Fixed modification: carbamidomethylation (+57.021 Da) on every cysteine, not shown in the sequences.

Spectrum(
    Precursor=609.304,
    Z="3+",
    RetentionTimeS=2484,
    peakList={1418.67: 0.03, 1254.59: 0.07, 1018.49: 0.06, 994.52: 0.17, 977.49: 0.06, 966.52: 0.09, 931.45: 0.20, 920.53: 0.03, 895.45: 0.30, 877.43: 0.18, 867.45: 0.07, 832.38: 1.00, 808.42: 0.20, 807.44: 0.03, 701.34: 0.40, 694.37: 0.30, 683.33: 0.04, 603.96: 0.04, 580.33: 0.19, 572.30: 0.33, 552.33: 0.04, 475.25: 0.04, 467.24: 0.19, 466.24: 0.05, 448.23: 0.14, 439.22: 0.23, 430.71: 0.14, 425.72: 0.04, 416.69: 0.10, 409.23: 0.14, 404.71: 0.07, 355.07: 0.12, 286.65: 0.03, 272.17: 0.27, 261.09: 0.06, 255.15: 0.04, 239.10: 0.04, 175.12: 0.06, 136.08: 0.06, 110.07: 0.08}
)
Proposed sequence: RFYLNNSVMEYHPR
Reliability: confident, 99%
PTMs: none
Formula: C82H120N24O22S
Intensity explained: 89%
From protein: Cyclin-H (CCNH, P51946)
Location: 89-102
Species: Homo sapiens
Order not fixed by the main ion series: R1-Y3
Peak identities:
175.12 → y1
272.17 → y2
409.23 → y3
572.30 → y4
286.65 → y4^2
701.34 → y5
832.38 → y6
416.69 → y6^2
931.45 → y7
1018.49 → y8
467.24 → b3
580.33 → b4
694.37 → b5
808.42 → b6
404.71 → b6^2
895.45 → b7
448.23 → b7^2
994.52 → b8
255.15 → y2-NH3
683.33 → y5-H2O
877.43 → b7-H2O
439.22 → b7-H2O^2
977.49 → b8-NH3
552.33 → a4
867.45 → a7
966.52 → a8
261.09 → internal ME
110.07 → immonium H
136.08 → immonium Y

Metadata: The sample analysed here came from Homo sapiens. The sample was digested using trypsin. Fragment ions were generated by HCD.